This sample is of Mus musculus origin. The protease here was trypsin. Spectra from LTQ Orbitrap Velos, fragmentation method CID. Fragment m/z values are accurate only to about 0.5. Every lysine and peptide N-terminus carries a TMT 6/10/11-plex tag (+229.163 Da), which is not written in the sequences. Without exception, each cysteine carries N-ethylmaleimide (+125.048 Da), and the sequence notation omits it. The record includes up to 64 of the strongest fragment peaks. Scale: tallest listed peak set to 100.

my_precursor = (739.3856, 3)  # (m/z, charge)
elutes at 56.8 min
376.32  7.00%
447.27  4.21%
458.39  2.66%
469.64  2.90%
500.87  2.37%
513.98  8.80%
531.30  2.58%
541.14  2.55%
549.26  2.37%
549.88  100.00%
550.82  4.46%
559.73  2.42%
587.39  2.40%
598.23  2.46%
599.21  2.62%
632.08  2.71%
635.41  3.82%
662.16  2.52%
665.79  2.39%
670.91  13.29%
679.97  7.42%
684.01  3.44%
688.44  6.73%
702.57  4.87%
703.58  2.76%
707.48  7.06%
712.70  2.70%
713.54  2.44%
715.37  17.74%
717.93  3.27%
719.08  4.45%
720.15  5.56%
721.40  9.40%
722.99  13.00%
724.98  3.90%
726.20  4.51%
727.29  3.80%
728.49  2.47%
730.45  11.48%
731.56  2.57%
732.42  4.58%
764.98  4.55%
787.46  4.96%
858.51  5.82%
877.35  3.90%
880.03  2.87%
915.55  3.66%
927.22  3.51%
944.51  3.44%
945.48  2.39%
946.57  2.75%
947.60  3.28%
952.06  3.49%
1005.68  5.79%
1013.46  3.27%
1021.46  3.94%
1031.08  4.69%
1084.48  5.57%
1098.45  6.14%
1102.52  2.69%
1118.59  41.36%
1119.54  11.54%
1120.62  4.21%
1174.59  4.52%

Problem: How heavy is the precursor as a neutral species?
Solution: From (m/z − 1.00728) × 3 we get 2215.135 Da.

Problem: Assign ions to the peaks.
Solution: 458.39 [y4] | 587.39 [y5] | 688.44 [y6] | 787.46 [y7] | 858.51 [y8] | 1118.59 [y10] | 1098.45 [b7] | 549.88 [b7²⁺] | 679.97 [b9²⁺] | 715.37 [b10²⁺] | 764.98 [b11²⁺] | 880.03 [b13²⁺] | 670.91 [b9-H2O²⁺] | 1119.54 [y10 M+1]

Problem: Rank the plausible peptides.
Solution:
* RPSANCDPYAVTEAIVR, probability 98%

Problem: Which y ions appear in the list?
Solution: y4, y5, y6, y7, y8 and y10.